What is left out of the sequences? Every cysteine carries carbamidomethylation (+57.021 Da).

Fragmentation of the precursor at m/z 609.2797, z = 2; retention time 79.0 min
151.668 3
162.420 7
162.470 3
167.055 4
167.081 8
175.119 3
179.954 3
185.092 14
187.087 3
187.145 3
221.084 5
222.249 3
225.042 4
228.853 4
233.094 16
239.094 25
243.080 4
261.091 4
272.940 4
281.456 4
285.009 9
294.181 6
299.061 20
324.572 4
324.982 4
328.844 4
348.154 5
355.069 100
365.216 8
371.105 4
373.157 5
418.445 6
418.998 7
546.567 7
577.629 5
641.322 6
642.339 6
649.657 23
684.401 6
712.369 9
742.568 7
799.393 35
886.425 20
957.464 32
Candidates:
1) EMASSAFEAFK: high, 99%
Molecular formula: C54H80N12O18S
Calculated mass: 1216.5434 Da
Error: +1.2 ppm
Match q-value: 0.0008
Protein: CCR4-NOT transcription complex subunit 10 (LOC113116187, A0A6P6R374)
Position in protein: 28-38
Precursor neutral mass: 1216.545 Da
What each peak is:
- a(2), 233.094
- b(2)-18, 243.080
- b(2), 261.091
- y(2), 294.181
- internal-AFE, 348.154
- y(3), 365.216
- y(5), 641.322
- y(6), 712.369
- y(7), 799.393
- y(8), 886.425
- y(9), 957.464

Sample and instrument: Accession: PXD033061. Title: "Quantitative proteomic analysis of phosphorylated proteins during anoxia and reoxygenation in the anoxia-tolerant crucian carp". The sample originates from Carassius carassius. The sample: material: brain; extract: phosphopeptides (TiO2 enrichment). The digesting enzyme was trypsin. Note that the instrument was Q Exactive.